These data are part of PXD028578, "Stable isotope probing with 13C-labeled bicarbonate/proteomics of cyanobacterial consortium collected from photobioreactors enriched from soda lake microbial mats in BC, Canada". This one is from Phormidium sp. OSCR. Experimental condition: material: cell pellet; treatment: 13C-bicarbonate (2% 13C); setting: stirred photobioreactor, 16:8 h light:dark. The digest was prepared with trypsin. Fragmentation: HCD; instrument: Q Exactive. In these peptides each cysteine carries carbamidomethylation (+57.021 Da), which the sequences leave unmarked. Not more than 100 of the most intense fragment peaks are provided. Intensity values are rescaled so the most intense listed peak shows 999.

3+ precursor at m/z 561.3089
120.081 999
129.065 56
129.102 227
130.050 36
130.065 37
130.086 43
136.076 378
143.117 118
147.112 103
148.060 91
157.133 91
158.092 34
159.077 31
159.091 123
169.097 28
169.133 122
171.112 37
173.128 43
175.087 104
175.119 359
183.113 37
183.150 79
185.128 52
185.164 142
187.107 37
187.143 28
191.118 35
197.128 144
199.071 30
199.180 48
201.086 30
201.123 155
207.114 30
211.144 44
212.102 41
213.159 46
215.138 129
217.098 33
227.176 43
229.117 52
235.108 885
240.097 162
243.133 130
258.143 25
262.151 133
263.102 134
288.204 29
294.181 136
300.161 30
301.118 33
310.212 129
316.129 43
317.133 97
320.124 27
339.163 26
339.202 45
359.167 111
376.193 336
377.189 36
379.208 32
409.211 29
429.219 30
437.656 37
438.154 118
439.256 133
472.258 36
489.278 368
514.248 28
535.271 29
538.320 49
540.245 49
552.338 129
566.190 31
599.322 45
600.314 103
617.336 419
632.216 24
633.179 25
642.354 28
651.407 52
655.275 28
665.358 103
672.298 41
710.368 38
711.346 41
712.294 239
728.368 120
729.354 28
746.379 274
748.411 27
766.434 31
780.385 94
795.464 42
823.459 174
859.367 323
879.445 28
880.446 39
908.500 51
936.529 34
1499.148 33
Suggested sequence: LPVLEVDGLEQLNSR, confident
Mods: none | Theoretical neutral mass: 1680.9046 Da | Precursor error: +0.1 ppm | Bond coverage: 12 of 14 | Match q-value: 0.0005 | Observed mass: 1680.905 Da
Annotation: 617.34 y5; 489.28 y4; 175.12 y1; 376.19 y3; 746.38 y6; 823.46 b8; 262.15 y2; 439.26 PVLE internal; 552.34 b5; 310.21 b3; 728.37 y6-H2O; 359.17 y3-NH3; 600.31 y5-NH3; 183.15 a2; 651.41 b6; 538.32 PVLEV internal; 599.32 y5-H2O; 211.14 b2; 795.46 a8; 158.09 y1-NH3; 766.43 b7; 729.35 y6-NH3